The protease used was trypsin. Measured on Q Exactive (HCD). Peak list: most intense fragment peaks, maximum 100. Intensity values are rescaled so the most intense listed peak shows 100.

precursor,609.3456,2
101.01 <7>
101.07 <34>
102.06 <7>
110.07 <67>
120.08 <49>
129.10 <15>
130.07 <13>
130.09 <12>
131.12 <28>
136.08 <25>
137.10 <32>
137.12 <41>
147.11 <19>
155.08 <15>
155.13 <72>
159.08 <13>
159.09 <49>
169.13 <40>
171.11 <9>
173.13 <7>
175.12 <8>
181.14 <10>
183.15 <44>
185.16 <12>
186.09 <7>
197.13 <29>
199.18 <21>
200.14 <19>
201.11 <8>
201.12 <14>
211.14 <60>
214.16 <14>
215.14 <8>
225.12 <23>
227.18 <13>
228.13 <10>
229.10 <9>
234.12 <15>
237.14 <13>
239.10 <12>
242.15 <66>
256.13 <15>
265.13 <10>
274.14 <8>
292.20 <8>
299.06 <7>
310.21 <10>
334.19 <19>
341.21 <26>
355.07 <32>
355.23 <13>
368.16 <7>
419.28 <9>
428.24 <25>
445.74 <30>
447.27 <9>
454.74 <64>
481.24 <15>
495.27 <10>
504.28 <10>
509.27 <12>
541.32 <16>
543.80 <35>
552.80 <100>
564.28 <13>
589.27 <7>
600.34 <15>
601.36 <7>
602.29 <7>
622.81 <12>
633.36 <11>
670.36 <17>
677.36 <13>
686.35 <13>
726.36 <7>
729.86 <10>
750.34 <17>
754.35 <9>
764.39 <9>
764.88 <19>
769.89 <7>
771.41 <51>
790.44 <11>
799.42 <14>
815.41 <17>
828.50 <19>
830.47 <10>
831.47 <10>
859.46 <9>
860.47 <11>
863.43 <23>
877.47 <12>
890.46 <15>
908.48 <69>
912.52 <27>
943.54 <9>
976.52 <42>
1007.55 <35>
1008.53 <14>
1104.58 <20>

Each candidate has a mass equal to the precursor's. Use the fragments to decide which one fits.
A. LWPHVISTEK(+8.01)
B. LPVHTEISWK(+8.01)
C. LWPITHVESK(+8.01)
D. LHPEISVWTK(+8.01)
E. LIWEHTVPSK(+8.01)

B, sequence LPVHTEISWK(+8.01).

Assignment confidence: 99%
Identified fragments: y1 = 155.13, y2 = 341.21, y3 = 428.24, y4 = 541.32, y5 = 670.36, y6 = 771.41, y7 = 908.48, y7++ = 454.74, y8 = 1007.55, y8++ = 504.28, y9 = 1104.58, y9++ = 552.80, b2 = 211.14, b3 = 310.21, b4 = 447.27, b6 = 677.36, b7 = 790.44, b8 = 877.47, y1-H2O = 137.12, y7-H2O = 890.46, y7-H2O++ = 445.74, y8-H2O++ = 495.27, y9-H2O++ = 543.80, b3-H2O = 292.20, b8-H2O = 859.46, a2 = 183.15, a4 = 419.28, parent-H2O++ = 600.34, int. PV-CO = 169.13, int. IS-CO = 173.13, int. PV = 197.13, int. IS = 201.12, int. VH = 237.14, int. PVH = 334.19, int. HTE = 368.16, int. HTEI = 481.24, int. PVHTE = 564.28, E immonium = 102.06, H immonium = 110.07, W immonium = 159.09